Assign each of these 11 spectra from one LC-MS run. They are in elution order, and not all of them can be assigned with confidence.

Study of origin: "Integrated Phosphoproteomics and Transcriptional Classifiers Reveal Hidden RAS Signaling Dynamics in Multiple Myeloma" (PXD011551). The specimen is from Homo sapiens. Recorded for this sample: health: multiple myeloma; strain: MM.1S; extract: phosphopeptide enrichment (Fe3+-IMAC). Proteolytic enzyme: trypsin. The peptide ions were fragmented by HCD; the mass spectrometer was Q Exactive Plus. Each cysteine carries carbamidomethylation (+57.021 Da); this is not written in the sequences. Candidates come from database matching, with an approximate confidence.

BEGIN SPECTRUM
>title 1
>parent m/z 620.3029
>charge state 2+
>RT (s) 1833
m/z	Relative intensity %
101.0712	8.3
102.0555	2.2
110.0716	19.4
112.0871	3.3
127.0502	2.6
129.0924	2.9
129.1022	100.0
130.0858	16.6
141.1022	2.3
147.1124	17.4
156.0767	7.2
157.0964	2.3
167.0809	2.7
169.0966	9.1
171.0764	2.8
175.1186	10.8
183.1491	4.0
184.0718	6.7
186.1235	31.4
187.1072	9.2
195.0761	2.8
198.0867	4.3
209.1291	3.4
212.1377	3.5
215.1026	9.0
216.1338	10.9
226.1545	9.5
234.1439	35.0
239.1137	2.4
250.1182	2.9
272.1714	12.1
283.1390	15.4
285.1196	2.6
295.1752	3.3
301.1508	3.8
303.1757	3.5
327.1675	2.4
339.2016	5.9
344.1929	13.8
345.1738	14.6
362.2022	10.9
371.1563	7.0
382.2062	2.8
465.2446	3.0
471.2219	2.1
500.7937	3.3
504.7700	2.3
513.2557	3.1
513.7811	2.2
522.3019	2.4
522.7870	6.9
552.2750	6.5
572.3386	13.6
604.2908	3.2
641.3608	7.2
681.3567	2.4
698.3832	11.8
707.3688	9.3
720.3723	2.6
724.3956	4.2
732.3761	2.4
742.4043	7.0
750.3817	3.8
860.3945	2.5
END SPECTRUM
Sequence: VDGKTS[Phospho]PIQSK
Confidence in the match: 95%
Mass error: +0.4 ppm | Cleavages seen: 5 of 10
Assignments:
y1	147.1124
y2	234.1439
y3	362.2022
y5	572.3386
y9^2	513.2557
b2	215.1026
y1-18	129.1022
y1-17	130.0858
y2-18	216.1338
y3-18	344.1929
y3-17	345.1738
y6-98	641.3608
y7-98	742.4043
b4-18	382.2062
b8-18	860.3945
a2	187.1072
internal DGK	301.1508
internal PIQ	339.2016
imm. Q	101.0712

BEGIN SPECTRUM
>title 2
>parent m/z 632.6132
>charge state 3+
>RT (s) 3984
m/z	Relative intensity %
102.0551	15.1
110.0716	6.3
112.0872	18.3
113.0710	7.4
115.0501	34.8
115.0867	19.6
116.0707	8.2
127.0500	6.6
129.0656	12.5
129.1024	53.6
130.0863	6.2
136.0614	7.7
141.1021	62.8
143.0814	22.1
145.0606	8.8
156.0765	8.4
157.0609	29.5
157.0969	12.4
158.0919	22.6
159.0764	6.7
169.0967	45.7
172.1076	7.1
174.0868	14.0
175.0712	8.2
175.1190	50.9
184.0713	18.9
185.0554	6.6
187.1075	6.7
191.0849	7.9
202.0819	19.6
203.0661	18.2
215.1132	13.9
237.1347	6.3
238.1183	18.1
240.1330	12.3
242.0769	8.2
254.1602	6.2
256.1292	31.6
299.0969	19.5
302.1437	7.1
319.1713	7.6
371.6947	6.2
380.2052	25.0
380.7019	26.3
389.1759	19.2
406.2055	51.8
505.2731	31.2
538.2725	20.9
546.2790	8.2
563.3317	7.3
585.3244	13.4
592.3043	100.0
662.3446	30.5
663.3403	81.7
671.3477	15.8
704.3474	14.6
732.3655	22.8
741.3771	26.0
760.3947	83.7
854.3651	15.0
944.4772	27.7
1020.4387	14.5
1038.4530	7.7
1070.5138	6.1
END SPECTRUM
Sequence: GGSDGTPRGS[Phospho]PSPASVSSGR
Confidence in the match: 75%
Also possible: GGSDGT[Phospho]PRGSPSPASVSSGR (20%)
Assignments for the first candidate:
y1	175.1190
y3	319.1713
y4	406.2055
y5	505.2731
y6	592.3043
y7	663.3403
y8	760.3947
y8^2	380.7019
y10	944.4772
b2	115.0501
b3	202.0819
y1-17	158.0919
y2-17	215.1132
y3-17	302.1437
y4-17	389.1759
y8-18^2	371.6947
y12-98	1070.5138
y14-98^2	662.3446
y16-98^2	741.3771
b3-18	184.0713
b4-18	299.0969
b12-98	1038.4530
a3	174.0868
internal GS-18	127.0500
internal PA-28	141.1021
internal GS	145.0606
internal SS-18	157.0609
internal GT	159.0764
internal PA	169.0967
internal SS	175.0712
internal SD-18	185.0554
internal SV	187.1075
internal SD	203.0661
internal GTP-18	238.1183
internal PR	254.1602
internal GTP	256.1292
imm. R-17	112.0872

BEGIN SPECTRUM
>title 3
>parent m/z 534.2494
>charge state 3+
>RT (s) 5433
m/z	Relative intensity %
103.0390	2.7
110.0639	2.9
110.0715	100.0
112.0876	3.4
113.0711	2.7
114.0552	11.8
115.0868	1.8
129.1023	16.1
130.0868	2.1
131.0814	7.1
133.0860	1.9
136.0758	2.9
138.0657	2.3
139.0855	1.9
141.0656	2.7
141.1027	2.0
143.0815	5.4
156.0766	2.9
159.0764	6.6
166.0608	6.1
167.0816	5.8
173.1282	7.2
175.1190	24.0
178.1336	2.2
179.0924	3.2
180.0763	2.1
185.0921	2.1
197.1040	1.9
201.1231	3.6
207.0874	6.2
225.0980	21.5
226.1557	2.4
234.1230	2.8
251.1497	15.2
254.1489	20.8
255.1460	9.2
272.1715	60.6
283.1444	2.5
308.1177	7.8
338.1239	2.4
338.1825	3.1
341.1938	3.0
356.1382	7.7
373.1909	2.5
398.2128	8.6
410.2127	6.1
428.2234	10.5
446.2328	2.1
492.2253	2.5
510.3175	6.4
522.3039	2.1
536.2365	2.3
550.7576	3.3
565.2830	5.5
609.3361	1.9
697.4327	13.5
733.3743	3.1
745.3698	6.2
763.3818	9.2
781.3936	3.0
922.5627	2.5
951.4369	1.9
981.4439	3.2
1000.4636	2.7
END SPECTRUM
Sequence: ASLLHSMPTHSS[Phospho]PR
Confidence in the match: 95%
Mass error: +2.2 ppm | Cleavages seen: 5 of 13
Assignments:
y1	175.1190
y2	272.1715
b2	159.0764
b5	522.3039
b6	609.3361
y2-17	255.1460
y3-98	341.1938
y4-98	428.2234
y5-98	565.2830
y5-98^2	283.1444
y7-98	763.3818
b2-18	141.0656
b3-18	254.1489
b8-18^2	410.2127
a2	131.0814
internal SL-28	173.1282
internal HS-28	197.1040
internal SL	201.1231
internal HS-18	207.0874
internal HS	225.0980
internal LH	251.1497
internal LHS	338.1825
internal HSM	356.1382
imm. H	110.0715
imm. R-17	112.0876

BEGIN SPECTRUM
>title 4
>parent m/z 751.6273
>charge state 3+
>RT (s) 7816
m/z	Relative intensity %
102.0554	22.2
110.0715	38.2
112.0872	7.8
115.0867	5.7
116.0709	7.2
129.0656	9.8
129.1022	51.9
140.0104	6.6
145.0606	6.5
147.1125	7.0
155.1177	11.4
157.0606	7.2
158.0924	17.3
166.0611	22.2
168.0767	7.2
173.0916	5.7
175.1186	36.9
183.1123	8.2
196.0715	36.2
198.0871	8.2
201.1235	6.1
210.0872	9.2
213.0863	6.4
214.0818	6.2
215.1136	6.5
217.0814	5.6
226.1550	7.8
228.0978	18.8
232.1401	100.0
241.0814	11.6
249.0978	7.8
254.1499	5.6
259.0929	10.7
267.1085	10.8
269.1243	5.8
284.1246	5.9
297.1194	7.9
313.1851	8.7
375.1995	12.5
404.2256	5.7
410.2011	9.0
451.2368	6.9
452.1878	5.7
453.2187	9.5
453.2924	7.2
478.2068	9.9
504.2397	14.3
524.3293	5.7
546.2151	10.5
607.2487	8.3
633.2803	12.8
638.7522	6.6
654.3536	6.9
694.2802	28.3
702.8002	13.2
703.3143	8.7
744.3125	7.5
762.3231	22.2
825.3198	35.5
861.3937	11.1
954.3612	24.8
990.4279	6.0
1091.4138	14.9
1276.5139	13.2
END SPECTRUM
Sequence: GSS[Phospho]S[Phospho]ASIVKGQHEMSEMDGR
Confidence in the match: 35%
Also possible: GSS[Phospho]SAS[Phospho]IVKGQHEMSEMDGR (30%); GSSS[Phospho]AS[Phospho]IVKGQHEMSEMDGR (20%); GS[Phospho]SS[Phospho]ASIVKGQHEMSEMDGR (5%)
Assignments for the first candidate:
y1	175.1186
y2	232.1401
y4	478.2068
y5	607.2487
y6	694.2802
y7	825.3198
y8	954.3612
y9	1091.4138
y9^2	546.2151
y11^2	638.7522
y12^2	702.8002
b2	145.0606
y1-17	158.0924
y2-17	215.1136
b3-98	214.0818
internal SI-18	183.1123
internal SI	201.1235
internal SE	217.0814
internal HE-18	249.0978
internal HE	267.1085
internal KGQH	451.2368
internal GQHE	452.1878
imm. E	102.0554
imm. H	110.0715
imm. R-17	112.0872

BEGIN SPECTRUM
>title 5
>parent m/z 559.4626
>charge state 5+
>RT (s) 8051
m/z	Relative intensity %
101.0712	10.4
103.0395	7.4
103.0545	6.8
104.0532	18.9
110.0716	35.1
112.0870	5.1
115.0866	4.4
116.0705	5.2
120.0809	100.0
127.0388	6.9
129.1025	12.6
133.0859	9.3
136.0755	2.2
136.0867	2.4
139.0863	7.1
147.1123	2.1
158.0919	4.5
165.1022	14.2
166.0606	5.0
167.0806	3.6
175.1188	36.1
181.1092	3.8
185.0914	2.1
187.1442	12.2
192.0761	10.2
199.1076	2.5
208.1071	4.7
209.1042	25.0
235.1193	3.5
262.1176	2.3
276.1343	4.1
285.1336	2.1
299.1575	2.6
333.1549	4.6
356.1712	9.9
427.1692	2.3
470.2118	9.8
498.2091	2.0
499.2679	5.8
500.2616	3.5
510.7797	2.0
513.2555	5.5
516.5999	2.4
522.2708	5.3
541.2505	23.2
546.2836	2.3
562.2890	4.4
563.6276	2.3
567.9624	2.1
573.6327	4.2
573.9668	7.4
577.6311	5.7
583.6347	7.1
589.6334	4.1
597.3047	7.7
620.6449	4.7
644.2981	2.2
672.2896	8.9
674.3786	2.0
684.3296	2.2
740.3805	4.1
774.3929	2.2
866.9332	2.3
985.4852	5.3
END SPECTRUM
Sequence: AHFNAMFQPSS[Phospho]PTRRPGFSPTSHR
Confidence in the match: 60%
Also possible: AHFNAMFQPS[Phospho]SPTRRPGFSPTSHR (20%); AHFNAMFQPSSPTRRPGFS[Phospho]PTSHR (5%); AHFNAMFQPSSPT[Phospho]RRPGFSPTSHR (5%)
Assignments for the first candidate:
y1	175.1188
y4	500.2616
y5	597.3047
y5^2	299.1575
y6	684.3296
y9	985.4852
y13^3	499.2679
b2	209.1042
b3	356.1712
b4	470.2118
b5	541.2505
b6	672.2896
y1-17	158.0919
y10-18^2	562.2890
a2	181.1092
a5	513.2555
a6	644.2981
internal PS-18	167.0806
internal PS	185.0914
internal PT	199.1076
internal FN	262.1176
internal FQ	276.1343
internal HF	285.1336
internal FNA	333.1549
imm. Q	101.0712
imm. M	104.0532
imm. H	110.0716
imm. R-17	112.0870
imm. F	120.0809

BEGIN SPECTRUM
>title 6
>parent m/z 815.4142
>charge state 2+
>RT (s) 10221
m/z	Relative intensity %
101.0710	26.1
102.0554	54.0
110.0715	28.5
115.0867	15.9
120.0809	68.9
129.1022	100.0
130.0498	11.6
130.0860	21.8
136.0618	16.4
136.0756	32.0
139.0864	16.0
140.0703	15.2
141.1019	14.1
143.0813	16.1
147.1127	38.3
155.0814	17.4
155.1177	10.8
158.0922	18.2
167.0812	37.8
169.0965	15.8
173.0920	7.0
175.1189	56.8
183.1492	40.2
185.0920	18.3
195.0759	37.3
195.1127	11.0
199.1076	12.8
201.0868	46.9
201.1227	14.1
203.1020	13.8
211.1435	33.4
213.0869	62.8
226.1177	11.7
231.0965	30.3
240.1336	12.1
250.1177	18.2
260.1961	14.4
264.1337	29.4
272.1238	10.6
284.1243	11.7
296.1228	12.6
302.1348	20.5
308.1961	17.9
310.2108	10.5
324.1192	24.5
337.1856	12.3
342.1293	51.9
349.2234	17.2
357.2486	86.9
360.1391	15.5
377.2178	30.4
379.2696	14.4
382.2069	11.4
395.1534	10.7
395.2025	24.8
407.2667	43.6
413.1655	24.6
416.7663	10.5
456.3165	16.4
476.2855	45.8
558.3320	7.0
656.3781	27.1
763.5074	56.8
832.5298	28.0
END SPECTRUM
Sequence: ETEAAPTS[Phospho]PPIVPLK
Confidence in the match: 98%
Mass error: +4.7 ppm | Cleavages seen: 7 of 14
Assignments:
y1	147.1127
y2	260.1961
y3	357.2486
y4	456.3165
y7	763.5074
b2	231.0965
b3	360.1391
y1-18	129.1022
y1-17	130.0860
y8-98	832.5298
y8-98^2	416.7663
b2-18	213.0869
b3-18	342.1293
b4-18	413.1655
a1	102.0554
a2	203.1020
internal AAP	240.1336
internal EAA	272.1238
internal TEA-18	284.1243
internal TEA	302.1348
internal PPI	308.1961
internal PIV	310.2108
internal PPIV	407.2667

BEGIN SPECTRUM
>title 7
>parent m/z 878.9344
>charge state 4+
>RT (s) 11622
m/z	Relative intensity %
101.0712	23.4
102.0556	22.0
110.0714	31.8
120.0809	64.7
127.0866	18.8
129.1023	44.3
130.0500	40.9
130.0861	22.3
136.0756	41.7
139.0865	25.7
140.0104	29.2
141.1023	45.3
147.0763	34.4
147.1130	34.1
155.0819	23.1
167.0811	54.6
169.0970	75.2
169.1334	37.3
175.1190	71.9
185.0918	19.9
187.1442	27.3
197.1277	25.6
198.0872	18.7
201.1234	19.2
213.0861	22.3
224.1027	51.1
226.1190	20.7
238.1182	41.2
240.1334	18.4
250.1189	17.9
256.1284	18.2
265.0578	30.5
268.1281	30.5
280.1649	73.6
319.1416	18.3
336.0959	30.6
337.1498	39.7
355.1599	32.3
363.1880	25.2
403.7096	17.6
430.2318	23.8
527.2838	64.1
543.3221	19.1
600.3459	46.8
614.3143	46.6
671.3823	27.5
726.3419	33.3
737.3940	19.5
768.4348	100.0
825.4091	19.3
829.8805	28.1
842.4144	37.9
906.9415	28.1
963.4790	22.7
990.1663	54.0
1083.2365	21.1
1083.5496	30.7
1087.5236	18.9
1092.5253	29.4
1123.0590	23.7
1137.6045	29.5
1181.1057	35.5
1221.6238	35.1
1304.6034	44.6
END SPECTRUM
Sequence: APS[Phospho]PLGPTRDPVATFLETCREPGSQPAGPASLR
Confidence in the match: 75%
Also possible: APSPLGPT[Phospho]RDPVATFLETCREPGSQPAGPASLR (10%)
Assignments for the first candidate:
y1	175.1190
y5	543.3221
y6	600.3459
y7	671.3823
y8	768.4348
y12	1137.6045
y16^2	842.4144
y17^2	906.9415
y18^2	963.4790
y21^2	1123.0590
b2	169.0970
b3	336.0959
b3-98	238.1182
a2	141.1023
internal PAG	226.1190
internal GPT	256.1284
imm. Q	101.0712
imm. E	102.0556
imm. F	120.0809

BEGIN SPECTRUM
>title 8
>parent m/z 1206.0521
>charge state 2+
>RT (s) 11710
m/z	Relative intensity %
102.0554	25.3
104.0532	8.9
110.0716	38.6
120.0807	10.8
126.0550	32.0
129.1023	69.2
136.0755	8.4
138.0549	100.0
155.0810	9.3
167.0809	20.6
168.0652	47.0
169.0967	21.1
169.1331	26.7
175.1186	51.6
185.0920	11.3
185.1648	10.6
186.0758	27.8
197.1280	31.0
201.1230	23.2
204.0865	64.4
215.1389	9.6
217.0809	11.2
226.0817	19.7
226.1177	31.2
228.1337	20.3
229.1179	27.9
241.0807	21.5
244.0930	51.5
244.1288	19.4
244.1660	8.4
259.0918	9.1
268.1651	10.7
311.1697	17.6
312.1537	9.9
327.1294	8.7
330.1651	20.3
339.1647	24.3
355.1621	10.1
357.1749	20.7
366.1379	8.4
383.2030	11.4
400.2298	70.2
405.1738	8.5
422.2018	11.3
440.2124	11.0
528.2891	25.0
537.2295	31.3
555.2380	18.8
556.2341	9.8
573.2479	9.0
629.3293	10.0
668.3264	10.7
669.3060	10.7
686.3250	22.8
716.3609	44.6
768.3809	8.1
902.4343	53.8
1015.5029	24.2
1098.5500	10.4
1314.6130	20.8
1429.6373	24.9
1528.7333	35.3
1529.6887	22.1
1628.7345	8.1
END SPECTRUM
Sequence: ENLTDLVVDTDT[Phospho]LGESTQPQR
Confidence in the match: 80%
Also possible: ENLTDLVVDT[Phospho]DTLGESTQPQR (20%)
Assignments for the first candidate:
y1	175.1186
y3	400.2298
y4	528.2891
y5	629.3293
y6	716.3609
y8	902.4343
y9	1015.5029
b2	244.0930
b3	357.1749
b5	573.2479
b6	686.3250
y3-17	383.2030
y10-98	1098.5500
y12-98	1314.6130
y13-98	1429.6373
y14-98	1528.7333
b2-18	226.0817
b3-18	339.1647
b4-18	440.2124
b5-18	555.2380
b5-17	556.2341
b6-18	668.3264
b6-17	669.3060
b7-17	768.3809
a1	102.0554
internal LT-18	197.1280
internal DL-28	201.1230
internal LT	215.1389
internal TD	217.0809
internal QP	226.1177
internal NL	228.1337
internal DL	229.1179
internal LTD-18	312.1537
internal LTD	330.1651

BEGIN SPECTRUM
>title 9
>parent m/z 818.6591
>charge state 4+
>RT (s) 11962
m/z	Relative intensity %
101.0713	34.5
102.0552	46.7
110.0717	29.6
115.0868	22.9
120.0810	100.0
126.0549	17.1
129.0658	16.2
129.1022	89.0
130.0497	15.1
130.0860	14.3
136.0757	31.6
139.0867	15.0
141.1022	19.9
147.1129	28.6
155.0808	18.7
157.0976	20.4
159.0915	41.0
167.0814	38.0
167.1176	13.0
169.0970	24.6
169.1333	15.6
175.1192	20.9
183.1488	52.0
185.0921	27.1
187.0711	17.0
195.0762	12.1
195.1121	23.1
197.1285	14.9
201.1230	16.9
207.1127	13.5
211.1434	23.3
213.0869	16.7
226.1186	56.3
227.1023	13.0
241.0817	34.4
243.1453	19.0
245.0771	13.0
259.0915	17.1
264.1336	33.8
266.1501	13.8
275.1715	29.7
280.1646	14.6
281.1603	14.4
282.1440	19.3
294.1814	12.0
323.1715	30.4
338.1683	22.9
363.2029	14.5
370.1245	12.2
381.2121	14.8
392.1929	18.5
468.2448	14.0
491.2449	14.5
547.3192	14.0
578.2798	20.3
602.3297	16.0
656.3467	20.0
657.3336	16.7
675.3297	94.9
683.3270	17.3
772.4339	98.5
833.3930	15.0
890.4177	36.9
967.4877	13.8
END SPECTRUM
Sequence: LGPIS[Phospho]PPQPPSVSAWNKPLTSFGSAPSSEGAK
Confidence in the match: 85%
Mass error: +3.4 ppm | Cleavages seen: 8 of 31
Assignments:
y1	147.1129
y3	275.1715
y5	491.2449
y6	578.2798
y7	675.3297
y7^2	338.1683
y9	833.3930
y10	890.4177
b18^2	967.4877
y1-18	129.1022
y1-17	130.0860
y2-17	201.1230
b6-98	547.3192
b8-98	772.4339
internal PPS-18	264.1336
internal PPS	282.1440
internal PPQ	323.1715
internal PPSV	381.2121
internal PPSVS	468.2448
imm. Q	101.0713
imm. E	102.0552
imm. F	120.0810
imm. W	159.0915

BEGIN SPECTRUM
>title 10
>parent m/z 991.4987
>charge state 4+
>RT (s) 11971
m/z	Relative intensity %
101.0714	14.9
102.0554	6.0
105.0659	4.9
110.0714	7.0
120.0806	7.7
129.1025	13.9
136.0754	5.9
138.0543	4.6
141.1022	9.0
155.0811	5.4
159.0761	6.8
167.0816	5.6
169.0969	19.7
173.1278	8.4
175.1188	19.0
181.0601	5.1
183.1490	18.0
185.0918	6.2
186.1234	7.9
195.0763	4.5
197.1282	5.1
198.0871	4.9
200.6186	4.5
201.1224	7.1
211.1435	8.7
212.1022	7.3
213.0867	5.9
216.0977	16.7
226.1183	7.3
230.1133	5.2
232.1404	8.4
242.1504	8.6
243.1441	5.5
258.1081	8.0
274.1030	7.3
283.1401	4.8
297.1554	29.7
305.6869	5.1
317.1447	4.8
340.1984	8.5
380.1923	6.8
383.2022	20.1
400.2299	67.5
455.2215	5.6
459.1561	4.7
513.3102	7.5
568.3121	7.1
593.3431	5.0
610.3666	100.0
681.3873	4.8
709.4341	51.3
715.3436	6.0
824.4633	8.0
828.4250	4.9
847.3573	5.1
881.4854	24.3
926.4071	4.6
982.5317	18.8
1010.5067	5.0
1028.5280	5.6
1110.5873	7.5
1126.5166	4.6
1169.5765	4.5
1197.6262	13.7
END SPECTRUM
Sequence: KKS[Phospho]MEELTVIQCTSQELPAQTGLLSQTGDVPLPAGR
Confidence in the match: 85%
Mass error: +3.2 ppm | Cleavages seen: 14 of 35
Assignments:
y1	175.1188
y2	232.1404
y4	400.2299
y4^2	200.6186
y5	513.3102
y6	610.3666
y6^2	305.6869
y7	709.4341
y8	824.4633
y9	881.4854
y10	982.5317
y11	1110.5873
y12	1197.6262
b2^2	129.1025
b7	926.4071
b9	1126.5166
y4-17	383.2022
y6-17	593.3431
b6-98	715.3436
b7-98	828.4250
internal PA-28	141.1022
internal TG	159.0761
internal PA	169.0969
internal TV-28	173.1278
internal LP-28	183.1490
internal VP	197.1282
internal SQ-18	198.0871
internal TV	201.1224
internal LP	211.1435
internal QT-18	212.1022
internal SQ	216.0977
internal PAG	226.1183
internal QT	230.1133
internal IQ	242.1504
internal QE	258.1081
internal TGD	274.1030
internal PAQ	297.1554
internal TSQ	317.1447
internal PAQTG	455.2215
internal PAQTGL	568.3121
imm. Q	101.0714
imm. E	102.0554

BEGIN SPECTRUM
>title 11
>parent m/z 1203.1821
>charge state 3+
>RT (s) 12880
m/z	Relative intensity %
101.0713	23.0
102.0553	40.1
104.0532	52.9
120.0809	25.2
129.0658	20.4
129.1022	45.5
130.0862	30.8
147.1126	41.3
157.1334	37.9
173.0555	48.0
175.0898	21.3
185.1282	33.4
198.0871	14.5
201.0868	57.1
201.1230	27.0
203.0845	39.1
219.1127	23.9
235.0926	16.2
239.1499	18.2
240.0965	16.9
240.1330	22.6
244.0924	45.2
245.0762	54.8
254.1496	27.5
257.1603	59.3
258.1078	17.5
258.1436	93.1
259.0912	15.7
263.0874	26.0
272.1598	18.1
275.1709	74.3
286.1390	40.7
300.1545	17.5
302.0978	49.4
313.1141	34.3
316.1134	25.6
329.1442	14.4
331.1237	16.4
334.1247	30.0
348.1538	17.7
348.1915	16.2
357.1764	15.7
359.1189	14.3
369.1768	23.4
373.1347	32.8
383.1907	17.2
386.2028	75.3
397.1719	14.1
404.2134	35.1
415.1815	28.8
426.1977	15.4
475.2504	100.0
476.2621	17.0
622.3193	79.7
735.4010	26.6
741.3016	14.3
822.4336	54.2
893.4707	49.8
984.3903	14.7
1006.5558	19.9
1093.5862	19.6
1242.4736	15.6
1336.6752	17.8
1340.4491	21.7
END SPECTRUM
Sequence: ALGGEDS[Phospho]ENEEELGDEAMMALDQSLASLFAEQK
Confidence in the match: 90%
Mass error: -0.6 ppm | Cleavages seen: 13 of 32
Assignments:
y1	147.1126
y2	275.1709
y3	404.2134
y4	475.2504
y5	622.3193
y6	735.4010
y7	822.4336
y8	893.4707
y9	1006.5558
y10	1093.5862
y12	1336.6752
b2	185.1282
b12	1340.4491
y1-18	129.1022
y1-17	130.0862
y2-18	257.1603
y2-17	258.1436
y3-18	386.2028
b8-98	741.3016
b10-98	984.3903
b12-98	1242.4736
a2	157.1334
internal GD	173.0555
internal AM-28	175.0898
internal EA	201.0868
internal SL	201.1230
internal AM	203.0845
internal FA	219.1127
internal MM-28	235.0926
internal EQ-18	240.0965
internal EN	244.0924
internal ED	245.0762
internal SLA-18	254.1496
internal EQ	258.1078
internal EE	259.0912
internal MM	263.0874
internal SLA	272.1598
internal LGD	286.1390
internal ELG	300.1545
internal GED	302.0978
internal DQS-18	313.1141
internal DEA	316.1134
internal AEQ	329.1442
internal DQS	331.1237
internal AMM	334.1247
internal FAE	348.1538
internal SLF	348.1915
internal LDQ	357.1764
internal GGED	359.1189
internal ENE	373.1347
internal ELGD	415.1815
imm. Q	101.0713
imm. E	102.0553
imm. M	104.0532
imm. F	120.0809